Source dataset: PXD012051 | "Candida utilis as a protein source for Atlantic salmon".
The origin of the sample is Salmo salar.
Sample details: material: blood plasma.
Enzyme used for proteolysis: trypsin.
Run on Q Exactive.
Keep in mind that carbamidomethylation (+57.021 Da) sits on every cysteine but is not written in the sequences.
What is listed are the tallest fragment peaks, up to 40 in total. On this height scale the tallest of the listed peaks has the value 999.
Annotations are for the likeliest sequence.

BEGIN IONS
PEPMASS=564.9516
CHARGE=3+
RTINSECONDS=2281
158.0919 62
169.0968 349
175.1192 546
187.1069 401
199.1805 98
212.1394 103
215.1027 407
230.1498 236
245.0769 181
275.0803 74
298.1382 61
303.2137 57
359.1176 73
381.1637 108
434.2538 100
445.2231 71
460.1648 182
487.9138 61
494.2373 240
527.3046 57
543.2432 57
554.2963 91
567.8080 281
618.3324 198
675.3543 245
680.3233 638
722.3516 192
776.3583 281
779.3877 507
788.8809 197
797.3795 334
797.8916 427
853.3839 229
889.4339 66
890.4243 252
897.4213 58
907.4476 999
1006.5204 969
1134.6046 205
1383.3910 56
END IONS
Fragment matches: 158.0919 (y1-NH3); 175.1192 (y1); 187.1069 (a2); 212.1394 (int TK-H2O); 215.1027 (b2); 230.1498 (int TK); 245.0769 (int DE); 303.2137 (y2); 359.1176 (int DEN); 434.2538 (y3); 445.2231 (y7-H2O 2+); 460.1648 (int DENT); 567.8080 (y9 2+); 618.3324 (y10 2+); 675.3543 (y11 2+); 680.3233 (y5); 779.3877 (y6); 788.8809 (y13-NH3 2+); 797.3795 (y13 2+); 889.4339 (y7-H2O); 890.4243 (y7-NH3); 897.4213 (b8-NH3); 907.4476 (y7); 1006.5204 (y8); 1134.6046 (y9)
Candidate peptides:
1. VDENTKVQVDMMKR [very high]
PTMs: none | Theoretical neutral mass: 1691.8335 Da | Precursor mass error: -0.3 ppm | Bonds covered: 12 of 13 | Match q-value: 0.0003 | Organism: Salmo salar